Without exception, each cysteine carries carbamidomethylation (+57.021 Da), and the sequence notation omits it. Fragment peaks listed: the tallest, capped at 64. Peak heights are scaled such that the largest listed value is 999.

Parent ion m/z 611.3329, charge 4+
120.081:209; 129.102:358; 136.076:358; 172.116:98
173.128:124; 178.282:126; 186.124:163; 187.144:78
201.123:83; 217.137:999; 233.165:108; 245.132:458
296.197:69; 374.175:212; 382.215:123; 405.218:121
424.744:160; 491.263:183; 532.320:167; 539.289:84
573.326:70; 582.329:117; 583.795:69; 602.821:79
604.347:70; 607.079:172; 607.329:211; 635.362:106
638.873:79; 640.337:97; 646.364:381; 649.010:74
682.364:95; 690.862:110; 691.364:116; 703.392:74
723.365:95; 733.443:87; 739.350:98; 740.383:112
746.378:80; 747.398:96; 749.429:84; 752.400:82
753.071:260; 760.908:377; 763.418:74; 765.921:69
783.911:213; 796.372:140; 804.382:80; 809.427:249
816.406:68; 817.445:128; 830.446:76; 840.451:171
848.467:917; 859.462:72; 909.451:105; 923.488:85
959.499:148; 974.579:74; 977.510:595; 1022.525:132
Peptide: GKNVVHQLSVTLEDLYNGATRK
Assignment confidence: 99%
Other contenders: none
Mods: none | Elemental formula: C106H176N32O34 | Theoretical neutral mass: 2441.3027 Da | Matched intensity: 41% | Bonds covered: 13 of 21 | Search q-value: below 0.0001 | Protein: DnaJ homolog subfamily A member 1 (Dnaja1, P63037) | Location: 104-125 | Taxon: Mus musculus | Precursor neutral mass: 2441.302 Da | Order not shown by the fragments: G1-K2, N3-V5, S9-V10, G18-K22
Fragment annotation:
m/z 646.364: y6
m/z 760.908: b14++
m/z 129.102: y1-H2O
m/z 136.076: immonium Y
m/z 753.071: y20+++
m/z 809.427: y7
m/z 783.911: y14++
m/z 607.329: parent-NH3++++ iso1
m/z 607.079: parent-NH3++++
m/z 840.451: y15++
m/z 532.320: y5
m/z 186.124: b2
m/z 817.445: b15++
m/z 382.215: b7++
m/z 405.218: y7++
m/z 582.329: b11++
m/z 691.364: y12++ iso1
m/z 690.862: y12++
m/z 635.362: b6
m/z 640.337: y11++
m/z 752.400: b14-NH3++
m/z 638.873: b12++
m/z 763.418: b7
m/z 703.392: b13++
m/z 649.010: y17+++
m/z 573.326: b11-H2O++
m/z 583.795: y10++
Probable co-eluting peptide: MIEPFLGTWK [z=2] - b2 245.132, b3 374.175, y4 491.263, y5 604.347, y7 848.467, y8 977.510

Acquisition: The sample was sourced from Mus musculus. Sample details: material: chromatoid body from testis; genotype: control (Smg6 floxed, Ngn3-Cre negative); extract: DDX4 immunoprecipitation (chromatoid body isolation). Digestion enzyme: trypsin. Precursors were fragmented using HCD; instrument: LTQ Orbitrap Elite.